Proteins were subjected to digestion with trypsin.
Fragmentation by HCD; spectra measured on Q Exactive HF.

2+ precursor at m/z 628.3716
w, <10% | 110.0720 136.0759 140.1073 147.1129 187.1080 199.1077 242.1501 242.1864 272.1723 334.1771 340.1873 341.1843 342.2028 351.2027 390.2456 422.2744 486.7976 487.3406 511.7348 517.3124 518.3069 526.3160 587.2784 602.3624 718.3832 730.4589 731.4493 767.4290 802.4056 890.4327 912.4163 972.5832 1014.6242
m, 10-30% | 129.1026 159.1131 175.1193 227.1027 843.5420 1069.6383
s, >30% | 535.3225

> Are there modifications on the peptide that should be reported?
No.

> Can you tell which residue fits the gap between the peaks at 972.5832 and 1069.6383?
Gap of 97.0551 observed, consistent with residue mass 97.0528 for proline (P).

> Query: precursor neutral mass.
1254.729 Da, calculated as (m/z − 1.00728) × 2.

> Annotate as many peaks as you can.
{"175.12": "y1", "487.34": "y4", "602.36": "y5", "730.46": "y6", "843.54": "y7", "422.27": "y7++", "972.58": "y8", "486.80": "y8++", "1069.64": "y9", "535.32": "y9++", "187.11": "b2", "526.32": "y9-H2O++", "159.11": "a2", "199.11": "int. PE-CO", "227.10": "int. PE", "242.19": "int. LK", "340.19": "int. PEL"}

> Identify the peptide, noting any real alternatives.
1. SVPELKDALKR | 0.99